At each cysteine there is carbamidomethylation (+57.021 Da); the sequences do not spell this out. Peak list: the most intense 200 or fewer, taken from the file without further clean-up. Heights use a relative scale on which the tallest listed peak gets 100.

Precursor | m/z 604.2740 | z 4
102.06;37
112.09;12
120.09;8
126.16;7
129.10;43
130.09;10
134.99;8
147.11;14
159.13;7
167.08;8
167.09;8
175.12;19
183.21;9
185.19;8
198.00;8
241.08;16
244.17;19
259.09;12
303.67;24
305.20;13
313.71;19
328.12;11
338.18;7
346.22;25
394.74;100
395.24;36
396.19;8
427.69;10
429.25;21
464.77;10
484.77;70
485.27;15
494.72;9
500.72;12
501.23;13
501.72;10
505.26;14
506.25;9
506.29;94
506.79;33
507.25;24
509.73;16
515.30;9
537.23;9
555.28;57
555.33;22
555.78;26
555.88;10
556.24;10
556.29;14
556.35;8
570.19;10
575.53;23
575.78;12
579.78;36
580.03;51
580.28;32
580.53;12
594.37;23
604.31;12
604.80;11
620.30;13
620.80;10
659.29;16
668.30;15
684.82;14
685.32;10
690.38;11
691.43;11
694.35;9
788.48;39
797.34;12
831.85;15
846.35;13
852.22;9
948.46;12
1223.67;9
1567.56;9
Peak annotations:
147.11	y1+ +K
244.17	y2+ +P
505.26	y5+ +SSS
690.38	y7+ +GK
948.46	y9+ +EE
668.30	y12++ +EEE
797.34	y14++ +EE
555.33	b5+
129.10	y1-H2O+
130.09	y1-NH3+
659.29	y12-H2O++
831.85	y15-H3PO4++
620.30	b11-H3PO4++
684.82	b12-H3PO4++
579.78	prec-H3PO4++++
102.06	imm(E)
112.09	imm(R-NH3)
580.03	prec-H3PO4++++ isotope
580.28	prec-H3PO4++++ 2nd isotope
580.53	prec-H3PO4++++ 3rd isotope
620.80	b11-H3PO4++ isotope
685.32	b12-H3PO4++ isotope
Possible peptides: {"RKAQAVS[Phospho]EEEEEEEGKSSSPK": 0.99}
Modified residues: phosphorylation on S7
Formula: C94H157N28O44P
Cleavages seen: 8 of 20
Source protein: ATP-dependent RNA helicase DDX24 (DDX24, Q9GZR7)

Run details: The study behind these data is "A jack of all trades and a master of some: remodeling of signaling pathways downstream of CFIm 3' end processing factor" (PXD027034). The analysed material came from Homo sapiens. Recorded for this sample: material: cultured cells (cell line). Data acquired on Q Exactive HF.